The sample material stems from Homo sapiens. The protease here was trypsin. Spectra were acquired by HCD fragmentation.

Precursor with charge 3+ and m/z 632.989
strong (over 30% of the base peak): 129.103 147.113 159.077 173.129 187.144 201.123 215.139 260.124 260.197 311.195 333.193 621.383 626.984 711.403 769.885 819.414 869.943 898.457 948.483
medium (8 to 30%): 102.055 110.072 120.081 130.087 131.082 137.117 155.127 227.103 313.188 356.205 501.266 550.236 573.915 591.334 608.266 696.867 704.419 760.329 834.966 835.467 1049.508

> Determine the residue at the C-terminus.
Residue: lysine (K).

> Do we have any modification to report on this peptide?
Yes. To be listed: oxidation on M5.

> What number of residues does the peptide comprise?
It contains 17 residues.

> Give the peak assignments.
147.113 y1
260.197 y2
591.334 y5
704.419 y6
948.483 y8
769.885 y13++
819.414 y14++
869.943 y15++
898.457 y16++
159.077 b2
260.124 b3
129.103 y1-H2O
130.087 y1-NH3
131.082 a2
626.984 parent-H2O+++
102.055 imm(E)

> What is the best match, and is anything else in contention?
TGTVM(ox)DTKVDELTTEIK (prob. 99%)

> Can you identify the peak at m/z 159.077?
The peak at m/z 159.077 comes from b2, that is, the first 2 residues (TG), charge 1+.

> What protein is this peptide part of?
Centromere protein F (CENPF, P49454), residues 2828 to 2844.